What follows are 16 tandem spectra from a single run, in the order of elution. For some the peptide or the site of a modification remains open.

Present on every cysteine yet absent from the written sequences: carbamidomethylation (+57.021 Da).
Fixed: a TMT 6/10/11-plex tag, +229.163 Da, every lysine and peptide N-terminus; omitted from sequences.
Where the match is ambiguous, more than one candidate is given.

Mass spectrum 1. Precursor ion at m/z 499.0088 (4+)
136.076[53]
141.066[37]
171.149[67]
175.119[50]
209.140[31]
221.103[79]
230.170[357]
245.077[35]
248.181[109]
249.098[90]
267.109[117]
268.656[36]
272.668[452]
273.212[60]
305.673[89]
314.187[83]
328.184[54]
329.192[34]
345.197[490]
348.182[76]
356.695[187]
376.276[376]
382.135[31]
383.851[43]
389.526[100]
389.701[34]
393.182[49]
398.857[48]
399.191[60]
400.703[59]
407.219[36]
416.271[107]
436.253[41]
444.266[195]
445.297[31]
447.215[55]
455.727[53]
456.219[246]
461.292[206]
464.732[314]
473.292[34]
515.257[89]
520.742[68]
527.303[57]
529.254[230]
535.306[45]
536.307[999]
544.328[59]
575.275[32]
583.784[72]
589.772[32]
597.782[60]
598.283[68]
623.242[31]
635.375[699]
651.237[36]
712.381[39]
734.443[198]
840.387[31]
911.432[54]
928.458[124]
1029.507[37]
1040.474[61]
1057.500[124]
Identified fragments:
y1 +K	376.276
y2 +C	536.307
y2^2	268.656
y3 +V	635.375
y4 +V	734.443
y5^2 +H	436.253
b1 +D	345.197
b2 +V	444.266
b3-CH4SO	527.303
b5-CH4SO	712.381
b7-CH4SO	928.458
b8-CH4SO	1057.500
a2	416.271
int. DEH	382.135
whole tag	230.170
Best candidate: DVM(+15.99)QGTDEHVVCK picked at isotope +1
How sure: good, 90%

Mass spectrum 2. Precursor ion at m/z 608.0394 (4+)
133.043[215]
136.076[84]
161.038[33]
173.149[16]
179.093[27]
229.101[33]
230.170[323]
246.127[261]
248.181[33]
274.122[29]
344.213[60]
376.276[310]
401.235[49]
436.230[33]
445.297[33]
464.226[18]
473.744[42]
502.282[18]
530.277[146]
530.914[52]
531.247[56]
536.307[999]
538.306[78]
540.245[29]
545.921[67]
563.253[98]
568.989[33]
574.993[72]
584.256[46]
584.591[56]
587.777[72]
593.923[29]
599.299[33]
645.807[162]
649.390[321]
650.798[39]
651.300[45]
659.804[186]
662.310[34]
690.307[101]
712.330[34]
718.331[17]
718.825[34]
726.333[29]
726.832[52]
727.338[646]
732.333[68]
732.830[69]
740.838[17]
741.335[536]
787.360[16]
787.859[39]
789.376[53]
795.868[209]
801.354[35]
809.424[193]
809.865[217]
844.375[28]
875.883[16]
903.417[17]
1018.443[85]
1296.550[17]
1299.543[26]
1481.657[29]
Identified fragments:
y1 +K	376.276
y2 +C	536.307
y3 +I	649.390
y4 +C	809.424
y5^2 +H	473.744
b1 +N	344.213
b2 +G	401.235
b3 +E	530.277
b4 +C	690.307
b5 +V	789.376
b6 +N	903.417
b7 +D	1018.443
b8^2 +R	587.777
b10^2 +GS	659.804
b11 +Y	1481.657
b11^2	741.335
b12^2 +H	809.865
b12^3	540.245
b10-H2O^2	650.798
b11-H2O^2	732.333
b12-NH3^2	801.354
a3	502.282
a4	662.310
int. CI-CO	246.127
int. CI	274.122
int. RGSY	464.226
C(cam) immonium	133.043
Y immonium	136.076
whole tag	230.170
b10-H2O^2 iso1	651.300
b11-H2O^2 iso1	732.830
Best candidate: NGECVNDRGSYHCICK picked at isotope +2
How sure: firm, 99%

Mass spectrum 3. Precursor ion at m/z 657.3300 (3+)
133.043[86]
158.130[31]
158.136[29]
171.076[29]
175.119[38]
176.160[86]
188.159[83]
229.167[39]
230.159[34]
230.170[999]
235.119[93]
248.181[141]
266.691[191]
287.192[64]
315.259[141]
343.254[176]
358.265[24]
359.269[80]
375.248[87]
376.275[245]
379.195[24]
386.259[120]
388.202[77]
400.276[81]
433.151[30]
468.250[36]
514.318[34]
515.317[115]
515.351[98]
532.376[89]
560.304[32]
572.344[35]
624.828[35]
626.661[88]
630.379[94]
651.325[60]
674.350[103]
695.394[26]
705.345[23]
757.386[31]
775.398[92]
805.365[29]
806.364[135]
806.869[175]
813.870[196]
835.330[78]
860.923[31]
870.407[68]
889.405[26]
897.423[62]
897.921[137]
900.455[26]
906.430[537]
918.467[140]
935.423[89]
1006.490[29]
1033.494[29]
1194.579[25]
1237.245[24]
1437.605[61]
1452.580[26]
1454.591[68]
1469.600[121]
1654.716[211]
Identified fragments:
y1 +K	376.275
y2 +R	532.376
y2^2	266.691
y5^2 +CQD	468.250
y7 +CV	1194.579
y9^2 +NT	705.345
y11^2 +GC	813.870
b1 +I	343.254
b2 +G	400.276
b3 +C	560.304
b4 +N	674.350
b5 +T	775.398
b6 +C	935.423
b10	1437.605
y1-H2O	358.265
y2-NH3	515.351
y3-NH3	630.379
y5-NH3	918.467
y11-NH3^2	805.365
b5-H2O	757.386
a1	315.259
p-NH3^3	651.325
int. GCNT	433.151
C(cam) immonium	133.043
whole tag	230.170
Best candidate: IGCNTCVCQDRK picked at isotope +1
How sure: firm, 99%

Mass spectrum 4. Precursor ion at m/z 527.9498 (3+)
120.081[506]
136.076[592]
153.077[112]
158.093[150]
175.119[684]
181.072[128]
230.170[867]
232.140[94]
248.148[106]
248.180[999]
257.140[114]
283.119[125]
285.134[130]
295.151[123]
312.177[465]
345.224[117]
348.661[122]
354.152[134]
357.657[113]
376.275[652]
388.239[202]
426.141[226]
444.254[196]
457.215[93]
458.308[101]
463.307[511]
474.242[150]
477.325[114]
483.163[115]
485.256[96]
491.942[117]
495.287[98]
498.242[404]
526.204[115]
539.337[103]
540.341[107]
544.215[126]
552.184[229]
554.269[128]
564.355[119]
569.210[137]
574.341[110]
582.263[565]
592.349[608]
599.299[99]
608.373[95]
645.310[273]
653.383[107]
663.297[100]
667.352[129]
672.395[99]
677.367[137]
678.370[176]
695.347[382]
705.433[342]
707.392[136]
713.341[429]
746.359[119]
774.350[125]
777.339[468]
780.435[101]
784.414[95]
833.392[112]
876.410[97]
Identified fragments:
y1 +K	376.275
y2 +S	463.307
y3 +E	592.349
y4 +I	705.433
b4	663.297
b5 +N	777.339
b6 +V	876.410
y3-H2O	574.341
b3-CH4SO	485.256
b4-CH4SO	599.299
b5-CH4SO	713.341
whole tag	230.170
Best candidate: M(+15.99)GDNNVIESK picked at isotope +1
How sure: firm, 99%

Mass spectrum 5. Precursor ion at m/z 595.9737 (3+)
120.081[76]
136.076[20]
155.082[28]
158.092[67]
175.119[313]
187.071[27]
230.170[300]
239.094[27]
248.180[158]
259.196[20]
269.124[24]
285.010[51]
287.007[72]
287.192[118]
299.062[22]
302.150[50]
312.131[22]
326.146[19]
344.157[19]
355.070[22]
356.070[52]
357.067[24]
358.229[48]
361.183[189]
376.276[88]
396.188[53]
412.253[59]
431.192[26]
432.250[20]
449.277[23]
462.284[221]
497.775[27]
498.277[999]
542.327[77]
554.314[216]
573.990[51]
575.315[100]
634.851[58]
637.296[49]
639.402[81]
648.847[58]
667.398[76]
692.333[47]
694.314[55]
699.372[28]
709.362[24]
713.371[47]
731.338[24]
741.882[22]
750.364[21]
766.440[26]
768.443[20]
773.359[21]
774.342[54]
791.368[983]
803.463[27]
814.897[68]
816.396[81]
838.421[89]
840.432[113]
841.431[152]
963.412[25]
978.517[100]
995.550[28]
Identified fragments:
y1 +R	175.119
y3 +GE	361.183
y5 +FE	637.296
y6 +G	694.314
y7 +P	791.368
y7^2	396.188
y9 +GD	963.412
y14^2	750.364
b1 +G	287.192
b4 +PP(+15.99)G	554.314
b5 +L	667.398
b6^2 +R	412.253
b8 +GD	995.550
b8^2	498.277
b10^2 +PG	575.315
b11^2 +F	648.847
b12^2 +E	713.371
b13^2 +G	741.882
y1-NH3	158.092
y3-NH3	344.157
y7-H2O	773.359
y7-NH3	774.342
b7-NH3^2	432.250
b8-NH3	978.517
a1	259.196
a5	639.402
int. PG	155.082
int. EG	187.071
int. PGF	302.150
int. PGFE	431.192
F immonium	120.081
whole tag	230.170
Best candidate: GPP(+15.99)GLRGDPGFEGER
How sure: fair, 70%

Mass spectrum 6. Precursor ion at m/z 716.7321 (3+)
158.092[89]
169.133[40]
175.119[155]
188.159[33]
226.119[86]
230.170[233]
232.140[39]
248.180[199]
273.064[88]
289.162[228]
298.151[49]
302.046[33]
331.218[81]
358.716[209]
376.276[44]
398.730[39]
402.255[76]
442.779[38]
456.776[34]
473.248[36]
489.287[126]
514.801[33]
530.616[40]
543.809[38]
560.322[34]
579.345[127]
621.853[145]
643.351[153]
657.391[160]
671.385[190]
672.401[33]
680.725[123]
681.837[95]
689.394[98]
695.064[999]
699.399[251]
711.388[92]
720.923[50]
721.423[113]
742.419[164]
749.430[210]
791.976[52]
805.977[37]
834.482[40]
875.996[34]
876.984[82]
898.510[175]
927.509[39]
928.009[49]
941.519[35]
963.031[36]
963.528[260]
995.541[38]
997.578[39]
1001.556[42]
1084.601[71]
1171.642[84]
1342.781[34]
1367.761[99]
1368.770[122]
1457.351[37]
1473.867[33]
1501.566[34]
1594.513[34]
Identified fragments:
y1 +R	175.119
y2 +G	232.140
b1 +T	331.218
b2 +A	402.255
b3 +S	489.287
b4 +A	560.322
b5^2 +R	358.716
b7^2 +PV	456.776
b9^2 +SS	543.809
b11^2 +VG	621.853
b12^2 +V	671.385
b13^2 +V	720.923
b14^2 +G	749.430
b15^2 +L	805.977
b16^2 +G	834.482
y1-NH3	158.092
y7-CH4SO	643.351
y8-CH4SO	742.419
y10-CH4SO	898.510
y10-NH3^2	473.248
y11-CH4SO	997.578
y13-CH4SO	1171.642
y15-CH4SO	1367.761
b5-NH3	699.399
b6-NH3^2	398.730
b17-H2O^2	875.996
p-CH4SO^3	695.064
whole tag	230.170
b13^2 iso1	721.423
y15-CH4SO iso1	1368.770
Best candidate: TASARPVSSVGVVGLGTM(+15.99)GR picked at isotope +1
How sure: firm, 99%

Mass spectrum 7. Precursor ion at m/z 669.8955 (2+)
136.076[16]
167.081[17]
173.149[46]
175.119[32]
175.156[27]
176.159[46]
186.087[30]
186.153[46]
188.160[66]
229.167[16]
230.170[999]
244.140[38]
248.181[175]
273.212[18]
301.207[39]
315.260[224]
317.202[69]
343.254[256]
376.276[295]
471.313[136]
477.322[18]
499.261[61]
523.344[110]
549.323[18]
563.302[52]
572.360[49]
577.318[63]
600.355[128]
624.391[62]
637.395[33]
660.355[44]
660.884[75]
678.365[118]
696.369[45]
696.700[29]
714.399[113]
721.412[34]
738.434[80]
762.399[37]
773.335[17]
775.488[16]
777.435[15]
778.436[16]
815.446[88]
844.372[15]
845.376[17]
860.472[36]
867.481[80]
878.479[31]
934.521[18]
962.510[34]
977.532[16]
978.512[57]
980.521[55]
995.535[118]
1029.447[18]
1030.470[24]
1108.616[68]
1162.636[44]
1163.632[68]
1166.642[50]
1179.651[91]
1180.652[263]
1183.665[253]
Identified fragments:
y1 +K	376.276
y2 +F	523.344
y3 +T	624.391
y4 +N	738.434
y5 +E	867.481
y6 +Q	995.535
b1 +I	343.254
b2 +Q	471.313
b3 +E	600.355
b4 +N	714.399
b5 +T	815.446
b6 +F	962.510
y4-NH3	721.412
y6-H2O	977.532
y6-NH3	978.512
a1	315.260
a3	572.360
a6	934.521
p-NH3^2	660.884
whole tag	230.170
Best candidate: IQENTFK picked at isotope +1
How sure: firm, 99%

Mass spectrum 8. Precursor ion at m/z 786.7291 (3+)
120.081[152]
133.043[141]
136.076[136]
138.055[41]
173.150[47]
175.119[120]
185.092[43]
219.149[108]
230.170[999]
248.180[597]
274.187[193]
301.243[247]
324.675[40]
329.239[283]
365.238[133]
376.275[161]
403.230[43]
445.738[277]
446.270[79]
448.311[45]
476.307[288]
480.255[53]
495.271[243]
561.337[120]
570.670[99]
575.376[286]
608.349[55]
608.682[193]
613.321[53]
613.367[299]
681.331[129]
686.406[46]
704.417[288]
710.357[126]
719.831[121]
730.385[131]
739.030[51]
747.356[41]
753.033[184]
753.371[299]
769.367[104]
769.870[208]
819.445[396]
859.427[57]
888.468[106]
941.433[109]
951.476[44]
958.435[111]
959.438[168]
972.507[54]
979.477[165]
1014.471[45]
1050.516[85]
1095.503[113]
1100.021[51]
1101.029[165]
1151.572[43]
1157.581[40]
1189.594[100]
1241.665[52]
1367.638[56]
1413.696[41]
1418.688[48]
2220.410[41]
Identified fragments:
y3 +REV	403.230
y8^2	495.271
y13^2	769.367
y17^2	1014.471
b1 +V	329.239
b2 +F	476.307
b3 +V	575.376
b4 +E	704.417
b5 +D	819.445
b6 +C	979.477
b7 +A	1050.516
b10 +TTD	1367.638
y6-NH3	730.385
y7-NH3	859.427
y8-NH3	972.507
b4-H2O	686.406
a1	301.243
a2	448.311
a6	951.476
F immonium	120.081
C(cam) immonium	133.043
whole tag	230.170
y13^2 iso1	769.870
Best candidate: VFVEDCATTDLESTRREV picked at isotope +2
How sure: firm, 99%

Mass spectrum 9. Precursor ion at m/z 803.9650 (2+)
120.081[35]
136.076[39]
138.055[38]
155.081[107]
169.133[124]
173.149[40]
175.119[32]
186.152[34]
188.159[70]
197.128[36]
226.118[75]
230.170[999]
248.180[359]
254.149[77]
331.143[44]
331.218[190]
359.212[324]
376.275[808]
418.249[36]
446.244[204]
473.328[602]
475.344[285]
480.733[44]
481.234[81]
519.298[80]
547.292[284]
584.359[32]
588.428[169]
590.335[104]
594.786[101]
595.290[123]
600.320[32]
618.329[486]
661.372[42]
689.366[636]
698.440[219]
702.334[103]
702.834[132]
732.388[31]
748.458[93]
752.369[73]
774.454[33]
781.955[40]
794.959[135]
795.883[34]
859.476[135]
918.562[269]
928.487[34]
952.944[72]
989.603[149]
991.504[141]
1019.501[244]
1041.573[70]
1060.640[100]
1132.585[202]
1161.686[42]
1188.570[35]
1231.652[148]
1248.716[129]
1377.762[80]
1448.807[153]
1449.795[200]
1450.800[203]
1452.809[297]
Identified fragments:
y1 +K	376.275
y2 +V	475.344
y3 +L	588.428
y4 +C	748.458
y6 +LG	918.562
y7 +A	989.603
y8 +A	1060.640
y9 +T	1161.686
y10 +S	1248.716
b1 +E	359.212
b2 +S	446.244
b3 +T	547.292
b4 +A	618.329
b5 +A	689.366
b7 +LG	859.476
b8 +C	1019.501
b9 +L	1132.585
b10 +V	1231.652
b4-H2O	600.320
a1	331.218
a2	418.249
a3	519.298
a4	590.335
a5	661.372
a8	991.504
p-H2O^2	794.959
int. LGC	331.143
whole tag	230.170
Best candidate: ESTAALGCLVK
How sure: firm, 99%

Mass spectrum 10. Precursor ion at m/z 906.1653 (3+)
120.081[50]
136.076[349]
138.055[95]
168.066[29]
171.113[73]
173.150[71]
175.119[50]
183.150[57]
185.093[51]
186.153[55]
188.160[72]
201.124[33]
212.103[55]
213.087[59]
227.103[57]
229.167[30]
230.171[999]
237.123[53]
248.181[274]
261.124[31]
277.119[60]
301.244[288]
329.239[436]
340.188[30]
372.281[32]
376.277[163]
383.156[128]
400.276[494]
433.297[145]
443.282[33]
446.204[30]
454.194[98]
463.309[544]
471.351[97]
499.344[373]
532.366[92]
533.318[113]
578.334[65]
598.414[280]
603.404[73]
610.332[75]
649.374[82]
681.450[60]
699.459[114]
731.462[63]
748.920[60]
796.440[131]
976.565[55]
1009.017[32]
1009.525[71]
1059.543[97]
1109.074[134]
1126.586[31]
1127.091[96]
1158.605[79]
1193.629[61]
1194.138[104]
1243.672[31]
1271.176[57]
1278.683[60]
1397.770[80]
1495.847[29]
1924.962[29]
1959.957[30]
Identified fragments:
y1 +K	376.277
y2 +S	463.309
y3 +D	578.334
y4 +A	649.374
y5 +F	796.440
y7^2 +IR	533.318
y11	1495.847
y19^2	1193.629
b1 +V	329.239
b2 +A	400.276
b3 +V	499.344
b4 +V	598.414
b5 +T	699.459
b7 +YN	976.565
b18^2	1126.586
y9-NH3	1278.683
b5-H2O	681.450
a1	301.244
a2	372.281
a3	471.351
int. AV	171.113
int. VT	201.124
F immonium	120.081
Y immonium	136.076
whole tag	230.171
b18^2 iso1	1127.091
y19^2 iso1	1194.138
Best candidate: VAVVTYNNEVTTEIRFADSK picked at isotope +2
How sure: good, 95%

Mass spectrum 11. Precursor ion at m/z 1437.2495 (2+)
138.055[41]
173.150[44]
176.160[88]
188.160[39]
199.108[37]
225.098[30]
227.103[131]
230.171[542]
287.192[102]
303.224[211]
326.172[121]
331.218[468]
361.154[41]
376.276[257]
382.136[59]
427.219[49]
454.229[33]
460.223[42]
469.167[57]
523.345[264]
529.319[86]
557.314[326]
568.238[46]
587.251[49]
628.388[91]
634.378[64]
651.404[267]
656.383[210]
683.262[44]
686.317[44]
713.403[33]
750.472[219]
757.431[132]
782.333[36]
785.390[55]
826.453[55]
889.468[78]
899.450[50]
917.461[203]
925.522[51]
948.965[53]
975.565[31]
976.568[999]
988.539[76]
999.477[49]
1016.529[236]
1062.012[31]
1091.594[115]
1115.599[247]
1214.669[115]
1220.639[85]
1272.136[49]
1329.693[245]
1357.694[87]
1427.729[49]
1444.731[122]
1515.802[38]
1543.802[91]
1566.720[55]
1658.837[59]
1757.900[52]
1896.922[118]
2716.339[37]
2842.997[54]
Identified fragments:
y1 +K	376.276
y2 +F	523.345
y3 +Q	651.404
y4 +V	750.472
y6 +PE	976.568
y7 +D	1091.594
y8 +E	1220.639
y9 +H	1357.694
y10 +S	1444.731
y11 +V	1543.802
y12 +D	1658.837
y13 +V	1757.900
b1 +T	331.218
b3 +PE	557.314
b4 +V	656.383
b5 +T	757.431
b6 +C	917.461
b7 +V	1016.529
b8 +V	1115.599
b9 +V	1214.669
b10 +D	1329.693
b12 +VS	1515.802
b15 +HED	1896.922
b15^2	948.965
b17^2 +PE	1062.012
y3-NH3	634.378
b6-H2O	899.450
a1	303.224
a3	529.319
a4	628.388
a6	889.468
a7	988.539
p-H2O^2	1427.729
int. PE-CO	199.108
int. SH	225.098
int. PE	227.103
int. PEV	326.172
int. VTC	361.154
int. HED	382.136
int. PEVT	427.219
int. PEVQ	454.229
int. VTCV	460.223
int. SHED	469.167
int. PEVTC	587.251
int. PEVTCV	686.317
whole tag	230.171
Best candidate: TPEVTCVVVDVSHEDPEVQFK picked at isotope +1
How sure: firm, 99%

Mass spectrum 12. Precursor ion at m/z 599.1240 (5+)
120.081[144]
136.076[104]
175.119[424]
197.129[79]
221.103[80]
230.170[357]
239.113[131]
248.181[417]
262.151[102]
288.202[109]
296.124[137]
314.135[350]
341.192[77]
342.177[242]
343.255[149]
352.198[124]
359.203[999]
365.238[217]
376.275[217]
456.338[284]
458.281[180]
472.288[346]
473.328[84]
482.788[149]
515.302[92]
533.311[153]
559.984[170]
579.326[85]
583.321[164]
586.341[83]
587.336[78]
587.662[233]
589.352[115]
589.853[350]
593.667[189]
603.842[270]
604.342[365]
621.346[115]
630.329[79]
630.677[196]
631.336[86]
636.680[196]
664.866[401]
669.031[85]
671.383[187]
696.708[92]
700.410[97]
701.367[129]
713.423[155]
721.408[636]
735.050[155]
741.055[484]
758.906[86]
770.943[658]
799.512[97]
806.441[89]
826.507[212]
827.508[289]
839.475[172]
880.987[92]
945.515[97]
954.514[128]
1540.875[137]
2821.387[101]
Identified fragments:
y1 +R	175.119
y2 +S	262.151
y3 +P	359.203
y4 +L	472.288
y6 +AQ	671.383
b1 +L	343.255
b2 +D	458.281
b4 +LE	700.410
b9^2	664.866
b10^2 +L	721.408
b11 +V	1540.875
b11^2	770.943
b12^2 +H	839.475
b12^3	559.984
b13^3 +T	593.667
b14^2 +E	954.514
b14^3	636.680
b15^3 +P	669.031
b17^3 +TD	741.055
y3-H2O	341.192
y3-NH3	342.177
y5-NH3	583.321
b13-H2O^2	880.987
b14-H2O^2	945.515
int. HT-H2O	221.103
int. HT	239.113
int. PTD-H2O	296.124
int. PTD	314.135
whole tag	230.170
Best candidate: LDLERETIELVHTEPTDVAQLPSR picked at isotope +1
How sure: firm, 99%

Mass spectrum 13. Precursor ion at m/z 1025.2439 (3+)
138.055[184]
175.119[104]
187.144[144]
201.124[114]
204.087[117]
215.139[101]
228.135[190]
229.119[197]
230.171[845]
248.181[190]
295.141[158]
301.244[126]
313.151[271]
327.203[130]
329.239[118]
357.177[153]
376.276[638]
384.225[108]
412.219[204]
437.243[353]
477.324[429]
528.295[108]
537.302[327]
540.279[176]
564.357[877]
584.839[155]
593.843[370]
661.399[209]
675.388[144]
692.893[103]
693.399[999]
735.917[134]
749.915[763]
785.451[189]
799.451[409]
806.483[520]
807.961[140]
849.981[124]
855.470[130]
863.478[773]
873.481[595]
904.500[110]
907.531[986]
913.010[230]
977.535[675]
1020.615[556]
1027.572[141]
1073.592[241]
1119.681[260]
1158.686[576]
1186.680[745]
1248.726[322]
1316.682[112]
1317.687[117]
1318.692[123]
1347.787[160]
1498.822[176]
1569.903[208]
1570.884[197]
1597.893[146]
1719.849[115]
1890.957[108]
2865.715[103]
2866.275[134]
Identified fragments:
y1 +K	376.276
y2 +T	477.324
y3 +S	564.357
y4 +E	693.399
y5 +I	806.483
y6 +T	907.531
y7 +I	1020.615
y8 +V	1119.681
y9 +E	1248.726
y10 +V	1347.787
b3 +RFQ	661.399
b5 +PD	873.481
b5^2	437.243
b7 +LS	1073.592
b7^2	537.302
b8 +L	1186.680
b8^2	593.843
b10^2 +PT	692.893
b11 +N	1498.822
b11^2	749.915
b12 +V	1597.893
b12^2	799.451
b13^2 +Q	863.478
b14^2 +V	913.010
b15^2 +E	977.535
y4-H2O	675.388
b5-H2O	855.470
b7-H2O^2	528.295
b8-H2O^2	584.839
b14-NH3^2	904.500
a8	1158.686
a12	1569.903
int. IT-CO	187.144
int. LS	201.124
int. IT	215.139
int. VQ	228.135
int. DL	229.119
int. PTN-H2O	295.141
int. PTN	313.151
int. VQV	327.203
int. QVE	357.177
int. PTNV	412.219
int. PTNVQ	540.279
whole tag	230.171
Best candidate: RFQPDLSLPTNVQVEVITIESTK picked at isotope +1
How sure: good, 90%

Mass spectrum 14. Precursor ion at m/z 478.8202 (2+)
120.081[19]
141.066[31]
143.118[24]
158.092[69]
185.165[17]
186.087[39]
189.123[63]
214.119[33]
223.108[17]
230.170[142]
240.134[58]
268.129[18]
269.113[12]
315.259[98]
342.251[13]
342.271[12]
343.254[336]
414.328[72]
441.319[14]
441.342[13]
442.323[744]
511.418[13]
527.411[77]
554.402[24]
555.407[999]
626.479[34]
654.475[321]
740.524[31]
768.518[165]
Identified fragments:
y2 +AV	189.123
b1 +L	343.254
b2 +V	442.323
b3 +L	555.407
b4 +V	654.475
b5 +N	768.518
a1	315.259
a2	414.328
a3	527.411
a4	626.479
a5	740.524
int. NA-CO	158.092
int. NA	186.087
int. VN	214.119
whole tag	230.170
Best candidate: LVLVNAV
How sure: good, 95%

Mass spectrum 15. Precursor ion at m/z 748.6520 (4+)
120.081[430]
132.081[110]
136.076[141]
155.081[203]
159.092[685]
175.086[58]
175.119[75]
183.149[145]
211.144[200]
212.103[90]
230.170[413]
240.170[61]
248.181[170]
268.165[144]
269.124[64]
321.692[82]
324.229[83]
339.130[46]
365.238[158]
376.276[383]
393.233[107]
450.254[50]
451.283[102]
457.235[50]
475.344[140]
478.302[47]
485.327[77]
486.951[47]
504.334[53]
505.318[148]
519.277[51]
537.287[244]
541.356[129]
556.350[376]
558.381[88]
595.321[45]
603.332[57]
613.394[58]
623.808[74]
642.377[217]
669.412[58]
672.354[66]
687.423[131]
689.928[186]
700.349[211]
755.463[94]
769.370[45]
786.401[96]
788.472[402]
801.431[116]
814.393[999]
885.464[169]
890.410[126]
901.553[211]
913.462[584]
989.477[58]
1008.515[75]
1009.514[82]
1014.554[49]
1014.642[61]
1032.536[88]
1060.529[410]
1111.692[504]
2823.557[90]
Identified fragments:
y1 +K	376.276
y2 +V	475.344
b1 +Y	393.233
b2 +G	450.254
b3 +S	537.287
b4 +Y	700.349
b5 +N	814.393
b6 +V	913.462
b7 +F	1060.529
y3-CH4SO	558.381
y4-CH4SO	687.423
y5-CH4SO	788.472
y6-CH4SO	901.553
y7-CH4SO	1014.642
y8-CH4SO	1111.692
b3-H2O	519.277
a1	365.238
a4	672.354
a5	786.401
a6	885.464
a7	1032.536
int. PG	155.081
int. LP-CO	183.149
int. LP	211.144
int. NP	212.103
int. PGL	268.165
int. NPG	269.124
int. LPL	324.229
int. PGLPL	478.302
F immonium	120.081
Y immonium	136.076
W immonium	159.092
whole tag	230.170
Best candidate: YGSYNVFWTSNPGLPLLTEM(+15.99)VK picked at isotope +1
How sure: tentative, 45%
Other possibilities: YGSYNVFWTSNP(+15.99)GLPLLTEMVK picked at isotope +1 [tentative, 40%]

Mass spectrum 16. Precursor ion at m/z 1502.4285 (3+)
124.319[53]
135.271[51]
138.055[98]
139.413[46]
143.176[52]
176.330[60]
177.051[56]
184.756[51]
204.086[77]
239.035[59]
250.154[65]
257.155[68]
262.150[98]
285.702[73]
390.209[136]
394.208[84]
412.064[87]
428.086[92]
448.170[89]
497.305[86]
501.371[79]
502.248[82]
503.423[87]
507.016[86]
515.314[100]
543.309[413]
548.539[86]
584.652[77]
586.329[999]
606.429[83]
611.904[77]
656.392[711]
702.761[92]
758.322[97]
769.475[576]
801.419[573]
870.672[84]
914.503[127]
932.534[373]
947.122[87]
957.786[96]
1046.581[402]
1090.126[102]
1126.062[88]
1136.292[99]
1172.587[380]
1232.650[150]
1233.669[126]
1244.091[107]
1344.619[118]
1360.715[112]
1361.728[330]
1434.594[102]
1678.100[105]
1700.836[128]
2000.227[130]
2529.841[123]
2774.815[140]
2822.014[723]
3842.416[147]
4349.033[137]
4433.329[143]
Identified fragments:
y2 +SR	262.150
y3 +Q	390.209
y5 +PV	586.329
y8 +GGT	801.419
y9 +L	914.503
y11 +EE	1172.587
y16	1700.836
b3 +QGQ	543.309
b4 +I	656.392
b5 +I	769.475
b6 +Y	932.534
b7 +N	1046.581
b8 +W	1232.650
b9 +Q	1360.715
a3	515.314
b9 iso1	1361.728
Best candidate: QGQIIYNWQGAQSTQDEVAASAILTAQLDEELGGTPVQSR picked at isotope +3
How sure: good, 85%

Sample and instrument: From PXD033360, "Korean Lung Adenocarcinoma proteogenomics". Source species: Homo sapiens. Conditions of this sample: material: lung tissue; clinical group: never-smoker lung adenocarcinoma without EGFR or ALK alteration; extract: tryptic peptides, high-pH reversed-phase fraction, global proteome; fraction: 24. The peptides come from proteins digested with trypsin. The fragmentation method was HCD, and the measurements were made on Q Exactive.